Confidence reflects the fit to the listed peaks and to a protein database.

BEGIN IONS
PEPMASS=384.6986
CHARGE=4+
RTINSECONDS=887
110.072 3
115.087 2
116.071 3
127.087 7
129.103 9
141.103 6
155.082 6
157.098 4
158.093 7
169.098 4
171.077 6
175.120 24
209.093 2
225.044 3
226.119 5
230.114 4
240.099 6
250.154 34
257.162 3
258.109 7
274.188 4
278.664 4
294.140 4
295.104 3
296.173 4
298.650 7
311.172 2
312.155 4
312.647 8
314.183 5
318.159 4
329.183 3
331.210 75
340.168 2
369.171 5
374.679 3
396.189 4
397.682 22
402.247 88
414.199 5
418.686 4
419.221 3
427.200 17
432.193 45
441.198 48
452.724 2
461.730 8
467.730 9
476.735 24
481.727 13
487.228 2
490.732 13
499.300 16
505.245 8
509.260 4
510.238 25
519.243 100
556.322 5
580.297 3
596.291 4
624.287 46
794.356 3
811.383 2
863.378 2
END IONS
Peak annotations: 519.243 is b11++; 402.247 is y4; 331.210 is y3; 441.198 is b9++; 624.287 is b6; 432.193 is b9-H2O++; 250.154 is y5++; 510.238 is b11-H2O++; 175.120 is y1; 397.682 is b8++; 499.300 is y5; 481.727 is b10-H2O++; 490.732 is b10++; 129.103 is int. VG-CO; 312.647 is b6++; 127.087 is int. GP-CO; 258.109 is int. P(+15.99)GS; 158.093 is y1-NH3; 240.099 is int. P(+15.99)GS-H2O; 141.103 is int. PA-CO; 155.082 is int. GP; 171.077 is int. P(+15.99)G; 369.171 is b7++; 314.183 is y3-NH3; 226.119 is int. GPA; 556.322 is y6; 414.199 is int. P(+15.99)GSVG; 274.188 is y2; 596.291 is a6; 169.098 is int. PA; 157.098 is int. VG; 278.664 is y6++; 110.072 is imm(H); 257.162 is y2-NH3; 794.356 is b8; 487.228 is b5; 863.378 is b9-H2O
Call: DGRTGHP(+15.99)GSVGPAGVR (90%)
Mods: oxidation on P7 | Chemical formula: C62H102N24O22 | Matched intensity: 83% | Bond coverage: 11 of 15 | Measured neutral mass: 1534.765 Da | Residues whose order the peaks leave open: D1-G5

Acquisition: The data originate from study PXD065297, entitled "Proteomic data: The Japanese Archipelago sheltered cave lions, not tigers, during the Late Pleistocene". Recorded for this sample: organism: Panthera tigris; material: bone; setting: modern museum specimen; extract: ammonium bicarbonate extraction, trypsin digestion. Proteolysis: trypsin. Measured on Orbitrap Exploris 480 (HCD).